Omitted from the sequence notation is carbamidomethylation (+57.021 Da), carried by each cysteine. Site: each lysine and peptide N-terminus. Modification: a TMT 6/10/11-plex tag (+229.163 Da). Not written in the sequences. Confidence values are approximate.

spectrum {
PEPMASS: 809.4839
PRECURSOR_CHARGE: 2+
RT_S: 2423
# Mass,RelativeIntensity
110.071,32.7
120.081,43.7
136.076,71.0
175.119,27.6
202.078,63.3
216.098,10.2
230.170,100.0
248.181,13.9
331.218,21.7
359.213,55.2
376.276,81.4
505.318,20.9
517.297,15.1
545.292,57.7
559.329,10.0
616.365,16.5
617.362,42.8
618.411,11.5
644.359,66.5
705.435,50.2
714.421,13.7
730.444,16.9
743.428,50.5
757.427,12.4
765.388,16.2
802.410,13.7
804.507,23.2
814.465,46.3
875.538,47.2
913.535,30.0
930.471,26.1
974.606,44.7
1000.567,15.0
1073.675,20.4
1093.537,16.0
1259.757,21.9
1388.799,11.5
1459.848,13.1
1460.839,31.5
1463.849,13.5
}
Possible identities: {"EWVVAVSLEK": 0.99}
Chemical formula: C70[13C]8H126N14[15N]2O20
Precursor error: -0.7 ppm
Intensity explained: 61%
Residues the ladder does not order: none
Fragment annotation: 230.170 = cleaved tag | 331.218 = a1 | 359.213 = b1 | 376.276 = y1 | 505.318 = y2 | 517.297 = a2 | 545.292 = b2 | 616.365 = a3 | 644.359 = b3 | 705.435 = y4 | 743.428 = b4 | 804.507 = y5 | 814.465 = b5 | 875.538 = y6 | 913.535 = b6 | 974.606 = y7 | 1000.567 = b7 | 1073.675 = y8 | 1259.757 = y9

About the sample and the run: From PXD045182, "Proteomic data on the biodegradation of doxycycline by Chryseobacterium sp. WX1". Species: Chryseobacterium sp. P567. Sample details: strain: WX1; material: cells; time: 24 h; medium: doxycycline degradation medium. The peptides result from digestion with trypsin. Mass spectrometer Orbitrap Exploris 480, fragmentation HCD.